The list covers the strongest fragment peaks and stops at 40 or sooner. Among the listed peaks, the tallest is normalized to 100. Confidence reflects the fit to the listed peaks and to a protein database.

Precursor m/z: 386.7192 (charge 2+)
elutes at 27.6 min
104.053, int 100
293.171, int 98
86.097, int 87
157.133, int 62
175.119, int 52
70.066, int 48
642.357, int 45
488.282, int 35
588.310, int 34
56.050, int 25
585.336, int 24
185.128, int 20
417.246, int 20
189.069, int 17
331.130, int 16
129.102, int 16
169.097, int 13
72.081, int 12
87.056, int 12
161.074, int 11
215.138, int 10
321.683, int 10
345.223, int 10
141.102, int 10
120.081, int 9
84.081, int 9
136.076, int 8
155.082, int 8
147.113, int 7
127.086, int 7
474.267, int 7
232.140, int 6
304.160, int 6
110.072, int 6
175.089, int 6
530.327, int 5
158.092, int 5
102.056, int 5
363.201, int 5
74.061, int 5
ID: ALNELGR - secure, 99%
PTMs: none; Molecular formula: C32H57N11O11; Calculated mass: 771.4239 Da; Precursor mass error: -0.1 ppm; Backbone bonds with an ion: 5 of 6; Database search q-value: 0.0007; Stretches of unproven order: A1-L2
Assignments:
104.053, int 100 none
293.171, int 98 none
86.097, int 87 imm(L/I)
157.133, int 62 a2
175.119, int 52 y1
70.066, int 48 none
642.357, int 45 none
488.282, int 35 none
588.310, int 34 y5
56.050, int 25 none
585.336, int 24 none
185.128, int 20 b2
417.246, int 20 none
189.069, int 17 none
331.130, int 16 none
129.102, int 16 none
169.097, int 13 none
72.081, int 12 none
87.056, int 12 imm(N)
161.074, int 11 none
215.138, int 10 none
321.683, int 10 none
345.223, int 10 y3
141.102, int 10 none
120.081, int 9 none
84.081, int 9 none
136.076, int 8 none
155.082, int 8 none
147.113, int 7 none
127.086, int 7 none
474.267, int 7 y4
232.140, int 6 y2
304.160, int 6 none
110.072, int 6 none
175.089, int 6 none
530.327, int 5 none
158.092, int 5 y1-NH3
102.056, int 5 imm(E)
363.201, int 5 none
74.061, int 5 none

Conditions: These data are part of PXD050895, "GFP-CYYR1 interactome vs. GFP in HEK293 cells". This one is from Homo sapiens. The sample: strain: HEK293; material: cell lysate; extract: GFP-Trap affinity pull-down. Cleaved with trypsin. Instrument used: Q Exactive HF-X. Fragmentation used: HCD.